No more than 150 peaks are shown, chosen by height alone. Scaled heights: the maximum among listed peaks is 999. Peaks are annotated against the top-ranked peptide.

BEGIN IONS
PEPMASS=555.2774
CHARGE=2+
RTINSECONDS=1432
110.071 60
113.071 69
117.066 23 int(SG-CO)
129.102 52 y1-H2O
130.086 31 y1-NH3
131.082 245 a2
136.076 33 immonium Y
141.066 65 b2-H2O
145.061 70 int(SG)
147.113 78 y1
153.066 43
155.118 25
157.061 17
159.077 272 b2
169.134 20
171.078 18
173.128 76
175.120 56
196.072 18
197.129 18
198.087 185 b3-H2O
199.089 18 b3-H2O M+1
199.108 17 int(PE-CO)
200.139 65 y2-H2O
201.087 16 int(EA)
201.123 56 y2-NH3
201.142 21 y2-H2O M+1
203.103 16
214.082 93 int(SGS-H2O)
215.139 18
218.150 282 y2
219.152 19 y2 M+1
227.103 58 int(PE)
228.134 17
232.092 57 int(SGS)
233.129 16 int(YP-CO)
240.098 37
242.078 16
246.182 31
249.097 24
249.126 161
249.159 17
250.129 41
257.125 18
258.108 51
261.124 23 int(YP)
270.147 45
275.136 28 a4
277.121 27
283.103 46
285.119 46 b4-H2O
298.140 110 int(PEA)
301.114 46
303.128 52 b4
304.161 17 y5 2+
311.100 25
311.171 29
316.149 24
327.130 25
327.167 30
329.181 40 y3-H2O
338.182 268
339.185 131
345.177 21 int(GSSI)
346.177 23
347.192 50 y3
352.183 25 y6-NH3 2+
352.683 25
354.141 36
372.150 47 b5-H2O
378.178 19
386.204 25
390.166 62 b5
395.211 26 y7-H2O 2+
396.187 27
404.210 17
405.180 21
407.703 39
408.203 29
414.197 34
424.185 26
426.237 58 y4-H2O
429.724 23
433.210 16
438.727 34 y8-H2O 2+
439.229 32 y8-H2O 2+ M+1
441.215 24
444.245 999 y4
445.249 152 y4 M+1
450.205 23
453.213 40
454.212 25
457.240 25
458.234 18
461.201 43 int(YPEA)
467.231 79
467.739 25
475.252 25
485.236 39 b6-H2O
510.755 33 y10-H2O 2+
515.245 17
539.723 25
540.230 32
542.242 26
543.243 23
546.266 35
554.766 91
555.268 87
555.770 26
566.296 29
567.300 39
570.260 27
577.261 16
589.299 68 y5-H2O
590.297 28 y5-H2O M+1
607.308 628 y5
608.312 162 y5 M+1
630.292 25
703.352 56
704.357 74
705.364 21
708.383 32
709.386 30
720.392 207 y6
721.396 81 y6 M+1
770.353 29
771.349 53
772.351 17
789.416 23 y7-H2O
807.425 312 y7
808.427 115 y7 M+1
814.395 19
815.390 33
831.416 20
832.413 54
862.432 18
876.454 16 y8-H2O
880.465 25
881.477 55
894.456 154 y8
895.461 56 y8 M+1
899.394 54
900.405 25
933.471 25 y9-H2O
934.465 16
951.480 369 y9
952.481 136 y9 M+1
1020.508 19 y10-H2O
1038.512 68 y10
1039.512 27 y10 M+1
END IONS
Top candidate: ASGSSIYPEAK (prob. 99%)
Monoisotopic mass: 1108.5401 Da; Precursor error: +0.2 ppm; Share of listed intensity explained: 65%; Bond coverage: 10 of 10; Residues the ladder does not order: none

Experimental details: Recorded for this sample: run type: standard. Peptide fragmentation: HCD. The peptides are synthetic standards.